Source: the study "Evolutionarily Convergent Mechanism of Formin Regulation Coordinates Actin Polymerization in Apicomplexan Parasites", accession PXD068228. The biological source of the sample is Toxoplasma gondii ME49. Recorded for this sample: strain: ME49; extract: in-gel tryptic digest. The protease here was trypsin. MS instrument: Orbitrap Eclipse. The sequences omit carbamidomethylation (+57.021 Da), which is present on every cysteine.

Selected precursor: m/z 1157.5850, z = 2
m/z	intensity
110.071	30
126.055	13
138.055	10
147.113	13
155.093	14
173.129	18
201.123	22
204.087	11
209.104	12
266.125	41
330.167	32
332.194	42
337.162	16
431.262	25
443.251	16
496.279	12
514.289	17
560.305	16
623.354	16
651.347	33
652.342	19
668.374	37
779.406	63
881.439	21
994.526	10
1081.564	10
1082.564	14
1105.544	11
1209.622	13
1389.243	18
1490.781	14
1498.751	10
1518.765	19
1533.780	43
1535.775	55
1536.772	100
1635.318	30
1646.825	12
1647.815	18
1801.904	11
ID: SIELAHQPTGAGASLSSFEVGGAK (99%)
Modifications: none
Explained intensity: 68%
Backbone bonds with an ion: 14 of 23
Observed mass: 2313.155 Da
What each peak is:
147.11 y1 +K
332.19 y4 +GGA
431.26 y5 +V
560.31 y6 +E
881.44 y9 +SSF
994.53 y10 +L
1081.56 y11 +S
1209.62 y13 +GA
1535.78 y17
201.12 b2 +SI
330.17 b3 +E
443.25 b4 +L
514.29 b5 +A
651.35 b6 +H
779.41 b7 +Q
496.28 b5-H2O
173.13 a2
623.35 a6
209.10 AH internal
266.13 HQ internal
337.16 AHQ internal
110.07 Imm-H
1536.77 y17 isotope